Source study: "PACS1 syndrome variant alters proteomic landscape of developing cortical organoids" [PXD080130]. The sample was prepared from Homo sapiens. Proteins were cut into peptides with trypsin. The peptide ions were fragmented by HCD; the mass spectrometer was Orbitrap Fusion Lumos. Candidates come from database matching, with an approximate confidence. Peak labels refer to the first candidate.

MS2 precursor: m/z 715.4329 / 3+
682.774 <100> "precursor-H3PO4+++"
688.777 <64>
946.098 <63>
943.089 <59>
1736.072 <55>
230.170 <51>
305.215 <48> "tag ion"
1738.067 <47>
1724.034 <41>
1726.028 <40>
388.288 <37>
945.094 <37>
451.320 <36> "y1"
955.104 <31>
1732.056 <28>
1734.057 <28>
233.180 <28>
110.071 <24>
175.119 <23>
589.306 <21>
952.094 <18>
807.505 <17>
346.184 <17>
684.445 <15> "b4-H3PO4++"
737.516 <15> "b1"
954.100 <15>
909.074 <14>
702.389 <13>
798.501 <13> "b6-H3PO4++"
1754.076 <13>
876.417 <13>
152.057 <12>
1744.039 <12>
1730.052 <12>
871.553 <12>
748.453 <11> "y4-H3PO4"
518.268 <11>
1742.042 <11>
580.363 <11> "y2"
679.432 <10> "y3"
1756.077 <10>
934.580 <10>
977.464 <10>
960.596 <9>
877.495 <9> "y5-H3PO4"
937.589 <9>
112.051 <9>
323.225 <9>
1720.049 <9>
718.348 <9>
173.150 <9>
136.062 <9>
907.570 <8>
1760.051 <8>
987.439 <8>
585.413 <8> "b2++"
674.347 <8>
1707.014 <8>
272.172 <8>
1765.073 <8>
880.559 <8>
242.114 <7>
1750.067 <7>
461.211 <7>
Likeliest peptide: [+304.2071]-K[+304.2071]K[+304.2071]ES[+79.9663]VEK[+304.2071]
Match confidence: confident, 99%
Modifications: a TMTpro tag on the N-terminus, a TMTpro tag on K1, a TMTpro tag on K2, phosphorylation on S4 and a TMTpro tag on K7
Molecular formula: C68[13C]28H167N14[15N]8O28P
Calculated mass: 2143.2760 Da
Share of listed intensity explained: 21%
Backbone bonds with an ion: 5 of 6
From protein: Microtubule-associated protein 1B (MAP1B, P46821)
Residues: 2292-2298
Taxon: Homo sapiens
Neutral mass: 2143.277 Da
Order not fixed by the main ion series: E3-S4